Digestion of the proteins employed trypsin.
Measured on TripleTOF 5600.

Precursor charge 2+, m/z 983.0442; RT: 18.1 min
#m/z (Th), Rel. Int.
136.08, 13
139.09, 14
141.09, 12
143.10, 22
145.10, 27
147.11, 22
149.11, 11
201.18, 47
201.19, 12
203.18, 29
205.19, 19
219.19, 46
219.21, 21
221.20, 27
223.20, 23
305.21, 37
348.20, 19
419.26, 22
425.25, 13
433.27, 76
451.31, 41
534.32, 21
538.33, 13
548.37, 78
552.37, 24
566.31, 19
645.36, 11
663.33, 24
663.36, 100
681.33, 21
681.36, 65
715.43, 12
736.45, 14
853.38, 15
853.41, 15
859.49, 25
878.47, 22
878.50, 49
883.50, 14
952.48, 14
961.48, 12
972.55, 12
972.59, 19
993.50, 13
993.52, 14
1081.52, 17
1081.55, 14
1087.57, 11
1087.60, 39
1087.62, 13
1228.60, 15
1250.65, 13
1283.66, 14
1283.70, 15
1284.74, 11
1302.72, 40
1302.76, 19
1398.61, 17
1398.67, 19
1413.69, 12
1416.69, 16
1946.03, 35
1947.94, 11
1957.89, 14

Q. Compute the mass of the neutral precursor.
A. Applying (m/z − 1.00728) × 2 yields 1964.074 Da.

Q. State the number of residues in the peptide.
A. The peptide has 11 residues.

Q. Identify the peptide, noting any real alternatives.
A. [+304.2054]-QTEPVIDYYTK[+304.2054]
Conf.: very strong, 99%
Also possible: -

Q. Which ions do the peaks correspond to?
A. 451.31 y(1) +K[+304.2054], 552.37 y(2) +T, 715.43 y(3) +Y, 878.50 y(4) +Y, 993.52 y(5) +D, 1302.72 y(8) +PVI, 433.27 b(1) +[+304.2054]-Q, 534.32 b(2) +T, 663.36 b(3) +E, 859.49 b(5) +PV, 972.55 b(6) +I, 1087.60 b(7) +D, 1250.65 b(8) +Y, 645.36 b(3)-H2O, 136.08 Imm-Y